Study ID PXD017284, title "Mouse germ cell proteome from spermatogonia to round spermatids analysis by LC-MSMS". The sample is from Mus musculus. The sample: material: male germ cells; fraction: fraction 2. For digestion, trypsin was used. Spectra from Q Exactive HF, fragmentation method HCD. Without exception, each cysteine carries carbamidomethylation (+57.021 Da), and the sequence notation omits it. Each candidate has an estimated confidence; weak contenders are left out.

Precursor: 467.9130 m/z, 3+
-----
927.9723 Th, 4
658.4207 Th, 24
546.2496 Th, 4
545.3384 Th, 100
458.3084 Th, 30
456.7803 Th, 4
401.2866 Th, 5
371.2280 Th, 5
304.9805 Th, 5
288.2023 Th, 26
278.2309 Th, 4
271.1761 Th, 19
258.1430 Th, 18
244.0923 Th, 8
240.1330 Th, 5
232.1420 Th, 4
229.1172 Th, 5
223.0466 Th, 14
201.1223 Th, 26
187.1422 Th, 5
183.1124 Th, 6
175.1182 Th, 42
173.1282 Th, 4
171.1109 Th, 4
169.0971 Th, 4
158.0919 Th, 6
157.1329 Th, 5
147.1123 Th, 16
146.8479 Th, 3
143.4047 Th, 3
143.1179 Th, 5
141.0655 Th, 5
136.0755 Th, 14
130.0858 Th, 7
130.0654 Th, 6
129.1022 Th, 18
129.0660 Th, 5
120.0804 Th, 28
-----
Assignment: ANDQDSLISGILR (confidence 99%)
Elemental formula: C58H100N18O22
Calculated monoisotopic mass: 1400.7260 Da
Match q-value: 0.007
Residues the ladder does not order: A1-L7
Fragment annotation: int GI-28 (143.1179); a2 (158.0919); int GI (171.1109); int SL-28 (173.1282); y1 (175.1182); int SL-18 (183.1124); int SL (201.1223); int ISG-18 (240.1330); int DQ (244.0923); int ISG (258.1430); y2-17 (271.1761); y2 (288.2023); int LISG (371.2280); y3 (401.2866); y4 (458.3084); y5 (545.3384); y6 (658.4207)